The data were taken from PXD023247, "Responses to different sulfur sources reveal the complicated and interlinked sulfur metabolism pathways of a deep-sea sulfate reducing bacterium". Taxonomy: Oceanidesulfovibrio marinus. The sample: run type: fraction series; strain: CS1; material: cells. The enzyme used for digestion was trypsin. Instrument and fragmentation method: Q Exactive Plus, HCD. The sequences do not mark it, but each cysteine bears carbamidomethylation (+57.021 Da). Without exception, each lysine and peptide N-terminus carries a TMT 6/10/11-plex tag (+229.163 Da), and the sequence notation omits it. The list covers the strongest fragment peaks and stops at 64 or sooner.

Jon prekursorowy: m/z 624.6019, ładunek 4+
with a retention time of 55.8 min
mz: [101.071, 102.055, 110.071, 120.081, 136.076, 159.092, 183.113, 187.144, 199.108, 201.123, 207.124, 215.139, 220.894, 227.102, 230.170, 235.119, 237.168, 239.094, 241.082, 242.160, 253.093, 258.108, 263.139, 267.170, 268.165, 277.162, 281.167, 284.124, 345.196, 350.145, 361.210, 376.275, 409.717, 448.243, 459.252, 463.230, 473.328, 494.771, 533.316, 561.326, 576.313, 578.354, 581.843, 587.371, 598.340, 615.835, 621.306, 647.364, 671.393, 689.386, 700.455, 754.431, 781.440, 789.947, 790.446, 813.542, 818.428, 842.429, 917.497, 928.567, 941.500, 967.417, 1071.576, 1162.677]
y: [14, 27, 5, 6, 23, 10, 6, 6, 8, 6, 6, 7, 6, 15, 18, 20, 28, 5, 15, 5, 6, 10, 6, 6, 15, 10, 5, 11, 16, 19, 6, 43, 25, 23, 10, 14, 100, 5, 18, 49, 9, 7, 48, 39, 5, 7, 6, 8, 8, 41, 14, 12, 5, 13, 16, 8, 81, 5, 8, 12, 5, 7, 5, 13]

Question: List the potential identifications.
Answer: MSLQEVATLMPHDLINPK
ID confidence: 99%

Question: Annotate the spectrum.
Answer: immonium Q at 101.07 | immonium E at 102.06 | immonium H at 110.07 | SL-H2O internal at 183.11 | TL-CO internal at 187.14 | SL internal at 201.12 | PH-CO internal at 207.12 | TL internal at 215.14 | intact tag at 230.17 | PH internal at 235.12 | y2²⁺ at 237.17 | HD internal at 253.09 | QE internal at 258.11 | PHD internal at 350.15 | b1 at 361.21 | y1 at 376.28 | b2 at 448.24 | PHDL internal at 463.23 | y2 at 473.33 | y7²⁺ at 533.32 | b3 at 561.33 | PHDLI internal at 576.31 | y8²⁺ at 581.84 | y3 at 587.37 | y9²⁺ at 647.36 | b4 at 689.39 | y4 at 700.46 | y11²⁺ at 754.43 | y12-NH3²⁺ at 781.44 | y12²⁺ at 789.95 | y12²⁺ M+1 at 790.45 | y5 at 813.54 | b5 at 818.43 | b6 at 917.50 | y6 at 928.57 | b8-H2O at 1071.58 | y8 at 1162.68

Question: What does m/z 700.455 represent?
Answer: Assignment for m/z 700.455: y4, i.e. the last 4 residues (INPK), charge 1+.

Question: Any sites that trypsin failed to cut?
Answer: No.